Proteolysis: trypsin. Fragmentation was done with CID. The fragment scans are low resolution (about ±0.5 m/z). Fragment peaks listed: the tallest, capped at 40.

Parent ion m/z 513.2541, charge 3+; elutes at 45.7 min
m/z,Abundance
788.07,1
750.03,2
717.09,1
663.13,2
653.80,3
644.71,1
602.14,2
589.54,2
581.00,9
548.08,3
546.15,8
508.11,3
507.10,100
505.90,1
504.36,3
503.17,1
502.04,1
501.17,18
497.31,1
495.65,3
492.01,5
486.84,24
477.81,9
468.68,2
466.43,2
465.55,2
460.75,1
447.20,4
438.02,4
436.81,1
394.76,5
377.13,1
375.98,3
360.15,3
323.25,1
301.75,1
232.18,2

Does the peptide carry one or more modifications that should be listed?
Yes. To report: a TMT 6/10/11-plex tag on the N-terminus and carbamidomethylation on C1.

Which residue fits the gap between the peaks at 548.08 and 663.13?
Gap 115.05: aspartate (D), residue mass 115.03.

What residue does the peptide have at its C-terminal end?
It is arginine (R).

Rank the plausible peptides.
(tmt)-C(cam)LVDASDTSQGR
Estimated confidence: very strong, 99%

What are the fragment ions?
232.18 y2+; 360.15 y3+; 447.20 y4+; 548.08 y5+; 663.13 y6+; 602.14 b3+; 438.02 b6++; 495.65 b7++; 546.15 b8++; 653.80 b10++; 486.84 b7-H2O++; 507.10 precursor-H2O+++

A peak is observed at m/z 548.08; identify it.
m/z 548.08 is assigned as y5+, that is, the last 5 residues (TSQGR), charge 1+.